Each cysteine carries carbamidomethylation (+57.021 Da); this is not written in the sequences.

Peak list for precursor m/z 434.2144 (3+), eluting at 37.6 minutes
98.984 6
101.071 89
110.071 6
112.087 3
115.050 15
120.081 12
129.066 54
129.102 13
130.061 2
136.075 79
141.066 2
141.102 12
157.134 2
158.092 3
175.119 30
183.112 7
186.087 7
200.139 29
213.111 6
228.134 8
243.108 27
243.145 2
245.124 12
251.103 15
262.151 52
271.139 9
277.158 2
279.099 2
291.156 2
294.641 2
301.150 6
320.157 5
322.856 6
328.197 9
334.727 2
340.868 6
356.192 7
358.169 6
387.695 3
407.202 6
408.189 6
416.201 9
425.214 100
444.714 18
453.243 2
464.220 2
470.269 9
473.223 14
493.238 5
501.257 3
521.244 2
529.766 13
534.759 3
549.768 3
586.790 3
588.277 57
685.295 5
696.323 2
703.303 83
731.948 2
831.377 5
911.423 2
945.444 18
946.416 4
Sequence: GANLK(gg)DYYSR - almost certain, 99%
Molecular formula: C56H85N17O19
Calculated monoisotopic mass: 1299.6208 Da
Matched intensity: 81%
Protein match: ATP-dependent RNA helicase A (Dhx9, O70133)
Protein positions: 144-153
Organism: Mus musculus
Observed mass: 1299.621 Da
Order not shown by the fragments: G1-A2
What each peak is:
101.071 a2+
112.087 Imm-R-NH3
129.066 b2+
136.075 Imm-Y
158.092 y1-NH3+
175.119 y1+
186.087 internal AN
200.139 internal NL-CO
213.111 y3++
228.134 internal NL
243.108 b3+
245.124 y2-NH3+
251.103 internal YS
262.151 y2+
279.099 internal DY
291.156 b5-NH3++
294.641 y4++
328.197 a4+
356.192 b4+
358.169 internal K(gg)D
407.202 y3-H2O+
408.189 y3-NH3+
425.214 y3+
464.220 y6-H2O++
470.269 internal NLK(gg)
473.223 y6++
529.766 y7++
586.790 y8++
588.277 y4+
685.295 y5-H2O+
703.303 y5+
945.444 y6+

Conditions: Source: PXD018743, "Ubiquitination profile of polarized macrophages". Organism: Mus musculus. Sample details: material: macrophages; treatment: vehicle (PBS); extract: K-ε-GG ubiquitin remnant peptide enrichment. The peptides come from proteins digested with trypsin. Precursors were fragmented using HCD; instrument: Q Exactive.